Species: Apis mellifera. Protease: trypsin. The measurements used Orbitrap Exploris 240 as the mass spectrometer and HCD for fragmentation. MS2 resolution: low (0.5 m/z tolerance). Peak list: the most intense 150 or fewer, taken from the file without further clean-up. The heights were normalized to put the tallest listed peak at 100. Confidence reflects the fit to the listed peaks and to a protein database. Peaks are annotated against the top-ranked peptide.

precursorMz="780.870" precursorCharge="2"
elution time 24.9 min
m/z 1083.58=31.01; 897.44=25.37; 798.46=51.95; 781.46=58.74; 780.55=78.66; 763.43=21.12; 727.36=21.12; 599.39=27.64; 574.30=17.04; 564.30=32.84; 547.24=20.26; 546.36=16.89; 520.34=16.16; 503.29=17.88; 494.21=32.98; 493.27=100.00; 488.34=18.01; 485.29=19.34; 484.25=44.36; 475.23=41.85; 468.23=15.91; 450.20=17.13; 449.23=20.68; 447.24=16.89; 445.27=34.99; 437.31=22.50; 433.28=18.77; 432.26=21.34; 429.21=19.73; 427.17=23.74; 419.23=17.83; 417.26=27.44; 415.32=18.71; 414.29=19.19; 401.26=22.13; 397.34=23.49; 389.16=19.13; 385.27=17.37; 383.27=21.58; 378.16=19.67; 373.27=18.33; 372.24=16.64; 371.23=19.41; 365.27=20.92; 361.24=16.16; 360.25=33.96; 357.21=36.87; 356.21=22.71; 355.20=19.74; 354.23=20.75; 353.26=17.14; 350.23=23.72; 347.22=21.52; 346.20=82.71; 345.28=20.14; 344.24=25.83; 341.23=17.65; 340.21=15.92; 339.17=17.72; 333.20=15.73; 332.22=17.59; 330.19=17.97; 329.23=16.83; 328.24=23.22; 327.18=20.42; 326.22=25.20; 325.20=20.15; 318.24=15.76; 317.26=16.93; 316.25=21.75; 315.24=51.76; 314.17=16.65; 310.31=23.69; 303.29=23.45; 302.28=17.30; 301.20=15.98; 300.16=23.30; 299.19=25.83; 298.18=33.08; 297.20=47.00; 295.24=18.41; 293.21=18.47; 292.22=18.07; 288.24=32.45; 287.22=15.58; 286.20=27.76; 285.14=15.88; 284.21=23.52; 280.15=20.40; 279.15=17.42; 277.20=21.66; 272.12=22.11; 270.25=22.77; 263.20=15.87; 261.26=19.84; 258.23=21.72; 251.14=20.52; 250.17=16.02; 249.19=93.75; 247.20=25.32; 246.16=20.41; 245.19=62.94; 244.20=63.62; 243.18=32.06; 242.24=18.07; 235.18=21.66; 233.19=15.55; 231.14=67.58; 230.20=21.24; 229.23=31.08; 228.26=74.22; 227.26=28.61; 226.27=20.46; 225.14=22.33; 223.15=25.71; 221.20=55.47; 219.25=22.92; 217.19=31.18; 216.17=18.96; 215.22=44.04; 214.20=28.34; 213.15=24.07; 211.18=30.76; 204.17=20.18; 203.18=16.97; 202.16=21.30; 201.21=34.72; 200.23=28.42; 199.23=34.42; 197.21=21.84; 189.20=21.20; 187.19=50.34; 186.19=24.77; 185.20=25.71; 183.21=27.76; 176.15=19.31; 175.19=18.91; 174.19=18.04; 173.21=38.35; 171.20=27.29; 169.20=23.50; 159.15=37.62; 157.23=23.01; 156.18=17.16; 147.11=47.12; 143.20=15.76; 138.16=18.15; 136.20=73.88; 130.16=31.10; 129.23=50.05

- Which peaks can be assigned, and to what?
  147.11 y1 +K | 310.31 y2 +Y | 397.34 y3 +S | 484.25 y4 +S | 599.39 y5 +D | 727.36 y6 +Q | 798.46 y7 +A | 897.44 y8 +V | 1083.58 y9 +W | 228.26 b2 +LN | 315.24 b3 +S | 763.43 b6 +YWV | 292.22 y2-H2O | 293.21 y2-NH3 | 211.18 b2-NH3 | 297.20 b3-H2O | 136.20 imm(Y) | 159.15 imm(W) | 485.29 y4 13C

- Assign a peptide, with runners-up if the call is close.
  LNSYWVAQDSSYK
Estimated confidence: 99%

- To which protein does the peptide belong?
  Ribosomal protein L15 (413137, A0A7M7TFK8), residues 116 to 128.

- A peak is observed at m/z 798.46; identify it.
  m/z 798.46, ion y7, the last 7 residues (AQDSSYK), charge 1+.